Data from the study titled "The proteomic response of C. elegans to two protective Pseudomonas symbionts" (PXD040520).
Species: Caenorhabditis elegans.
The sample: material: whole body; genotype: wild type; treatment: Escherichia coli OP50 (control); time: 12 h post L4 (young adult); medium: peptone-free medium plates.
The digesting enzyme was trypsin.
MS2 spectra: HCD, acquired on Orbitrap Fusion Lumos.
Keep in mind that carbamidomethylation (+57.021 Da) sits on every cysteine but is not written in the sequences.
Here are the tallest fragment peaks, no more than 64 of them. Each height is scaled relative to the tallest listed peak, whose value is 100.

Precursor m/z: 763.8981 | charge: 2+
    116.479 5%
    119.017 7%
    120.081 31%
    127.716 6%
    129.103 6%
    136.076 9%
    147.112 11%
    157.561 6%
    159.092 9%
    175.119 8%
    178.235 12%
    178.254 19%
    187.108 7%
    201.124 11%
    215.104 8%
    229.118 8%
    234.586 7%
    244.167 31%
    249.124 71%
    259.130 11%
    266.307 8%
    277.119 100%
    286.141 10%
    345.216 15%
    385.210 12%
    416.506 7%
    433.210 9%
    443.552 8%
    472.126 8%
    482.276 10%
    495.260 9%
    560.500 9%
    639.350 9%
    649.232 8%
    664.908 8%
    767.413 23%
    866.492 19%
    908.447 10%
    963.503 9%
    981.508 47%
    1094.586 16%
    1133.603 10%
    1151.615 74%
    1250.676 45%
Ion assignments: 120.081 immonium F, 129.103 y1-H2O, 147.112 y1, 187.108 internal DV-CO, 201.124 internal EV-CO, 215.104 internal DV, 229.118 internal EV, 244.167 y2, 249.124 a2, 277.119 b2, 286.141 internal EVG, 345.216 y3, 385.210 internal VGLD, 433.210 b4, 639.350 y5, 767.413 y6, 866.492 y7, 963.503 y8-H2O, 981.508 y8, 1094.586 y9, 1133.603 y10-H2O, 1151.615 y10, 1250.676 y11
Proposed peptide: FEVGLDVQFFTPK
Estimated confidence: near certain, 99%
Modifications: none; Mass error: -0.0 ppm; Backbone bonds with an ion: 10 of 12; Taxon: Caenorhabditis elegans; Neutral mass: 1525.782 Da